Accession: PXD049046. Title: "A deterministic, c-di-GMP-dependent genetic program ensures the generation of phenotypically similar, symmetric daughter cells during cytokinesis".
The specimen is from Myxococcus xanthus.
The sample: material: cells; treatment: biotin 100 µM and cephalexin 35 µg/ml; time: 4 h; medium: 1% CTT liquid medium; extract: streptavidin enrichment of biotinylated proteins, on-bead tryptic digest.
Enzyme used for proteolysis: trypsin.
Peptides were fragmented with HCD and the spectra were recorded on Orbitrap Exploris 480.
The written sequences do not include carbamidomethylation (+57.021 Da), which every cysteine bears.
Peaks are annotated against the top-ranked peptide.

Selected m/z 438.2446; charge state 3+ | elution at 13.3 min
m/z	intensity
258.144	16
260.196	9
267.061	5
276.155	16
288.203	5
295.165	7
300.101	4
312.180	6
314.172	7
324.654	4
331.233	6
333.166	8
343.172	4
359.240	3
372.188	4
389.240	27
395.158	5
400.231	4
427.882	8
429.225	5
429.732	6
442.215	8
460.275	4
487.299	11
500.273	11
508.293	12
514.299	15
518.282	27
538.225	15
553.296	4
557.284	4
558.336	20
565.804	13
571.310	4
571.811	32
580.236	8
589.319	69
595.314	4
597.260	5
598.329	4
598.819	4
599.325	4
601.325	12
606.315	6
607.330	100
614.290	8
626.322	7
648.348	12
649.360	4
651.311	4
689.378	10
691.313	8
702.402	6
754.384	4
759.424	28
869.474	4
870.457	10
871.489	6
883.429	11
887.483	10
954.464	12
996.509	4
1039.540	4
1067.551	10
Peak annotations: 607.330 (y11^2+) | 571.811 (y10^2+) | 258.144 (a3) | 514.299 (y9^2+) | 260.196 (y2) | 314.172 (int. EAL) | 626.322 (b6) | 331.233 (y3) | 871.489 (y8) | 598.329 (y11-H2O^2+) | 599.325 (y11-NH3^2+ iso1) | 460.275 (y4) | 598.819 (y11-NH3^2+) | 571.310 (y5-NH3) | 343.172 (int. ADR)
Best hit: VADRPSVQEALK (99%)
PTMs: none | Formula: C56H97N17O19 | Calculated mass: 1311.7147 Da | Precursor mass error: -2.0 ppm | Precursor neutral mass: 1311.712 Da | Residues the ladder does not order: P5-S6, V7-Q8, L11-K12
Probable co-eluting peptide: NADKQGLAELEK/3 at m/z 439.23, with 276.155 (y2) | 389.240 (y3) | 518.282 (y4) | 589.319 (y5) | 614.290 (b6) | 702.402 (y6) | 759.424 (y7) | 887.483 (y8)